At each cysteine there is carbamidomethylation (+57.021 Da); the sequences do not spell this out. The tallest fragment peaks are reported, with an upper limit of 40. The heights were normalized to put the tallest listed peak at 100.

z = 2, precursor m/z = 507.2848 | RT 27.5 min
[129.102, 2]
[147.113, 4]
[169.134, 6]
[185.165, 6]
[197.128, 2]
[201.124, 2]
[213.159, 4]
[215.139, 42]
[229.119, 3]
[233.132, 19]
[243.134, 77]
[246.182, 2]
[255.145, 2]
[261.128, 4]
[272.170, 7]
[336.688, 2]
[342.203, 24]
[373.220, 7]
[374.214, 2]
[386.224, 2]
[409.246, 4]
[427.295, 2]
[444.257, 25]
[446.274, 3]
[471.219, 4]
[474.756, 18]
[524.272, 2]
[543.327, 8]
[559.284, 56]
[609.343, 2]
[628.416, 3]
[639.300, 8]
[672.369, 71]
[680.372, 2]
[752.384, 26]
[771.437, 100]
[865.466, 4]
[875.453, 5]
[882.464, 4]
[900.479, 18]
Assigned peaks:
- 272.17: y2 +PR
- 373.22: y3 +T
- 444.26: y4 +A
- 559.28: y5 +D
- 672.37: y6 +L
- 336.69: y6^2
- 771.44: y7 +V
- 386.22: y7^2
- 900.48: y8 +E
- 243.13: b2 +LE
- 342.20: b3 +V
- 255.15: y2-NH3
- 882.46: y8-H2O
- 215.14: a2
- 185.17: internal VL-CO
- 201.12: internal EV-CO
- 213.16: internal VL
- 229.12: internal EV
Best candidate: LEVLDATPR
Assignment confidence: 99%
Also possible: n/a
Theoretical neutral mass: 1012.5553 Da; Precursor mass error: -0.3 ppm; Backbone bonds with an ion: 7 of 8; Organism: Ferrimicrobium acidiphilum
Probable second peptide in the scan: M[Oxidation]IIDDYVK [z=2] - y1 147.11, y2 246.18, b2 261.13, b3 374.21, y3 409.25, y4 524.27, y5 639.30, y6 752.38, y7 865.47

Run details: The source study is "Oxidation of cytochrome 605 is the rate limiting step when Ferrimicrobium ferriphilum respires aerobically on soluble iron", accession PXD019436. The specimen is from Ferrimicrobium acidiphilum DSM 19497. Conditions of this sample: strain: DSM 19497; material: cells. Digestion: trypsin. Note that the data were acquired on Orbitrap Fusion with HCD fragmentation.